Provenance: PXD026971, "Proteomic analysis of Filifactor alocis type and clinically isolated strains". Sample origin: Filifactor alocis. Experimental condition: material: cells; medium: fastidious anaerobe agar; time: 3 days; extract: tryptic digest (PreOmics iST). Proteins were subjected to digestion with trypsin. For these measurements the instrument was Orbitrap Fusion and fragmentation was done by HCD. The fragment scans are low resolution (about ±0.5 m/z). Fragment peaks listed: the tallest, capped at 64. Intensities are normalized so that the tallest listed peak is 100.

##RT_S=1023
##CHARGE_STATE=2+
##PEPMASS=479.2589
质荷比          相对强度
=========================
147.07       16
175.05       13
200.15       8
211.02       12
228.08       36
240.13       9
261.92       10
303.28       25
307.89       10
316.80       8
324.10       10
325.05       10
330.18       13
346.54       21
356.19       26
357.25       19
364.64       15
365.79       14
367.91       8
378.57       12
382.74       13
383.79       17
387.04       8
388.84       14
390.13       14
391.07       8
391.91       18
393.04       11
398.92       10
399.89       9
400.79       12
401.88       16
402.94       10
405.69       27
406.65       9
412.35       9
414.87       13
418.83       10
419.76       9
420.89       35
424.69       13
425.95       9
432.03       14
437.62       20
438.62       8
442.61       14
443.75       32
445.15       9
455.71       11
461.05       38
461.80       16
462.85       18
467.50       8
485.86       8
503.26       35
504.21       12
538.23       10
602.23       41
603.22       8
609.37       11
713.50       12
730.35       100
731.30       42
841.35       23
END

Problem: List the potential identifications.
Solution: VQQVAEGAR
Confidence in the match: 99%

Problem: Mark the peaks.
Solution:
ion	m/z
y1	175.05
y3	303.28
y5	503.26
y6	602.23
y7	730.35
b2	228.08
b3	356.19
y8-NH3	841.35
y8-H2O^2	420.89
b2-NH3	211.02
a2	200.15
y5 M+1	504.21
y6 M+1	603.22
y7 M+1	731.30

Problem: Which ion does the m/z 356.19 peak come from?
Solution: m/z 356.19 represents b3, namely the first 3 residues (VQQ), charge 1+.

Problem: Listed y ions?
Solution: y1, y3, y5, y6 and y7.

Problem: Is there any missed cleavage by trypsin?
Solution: Zero.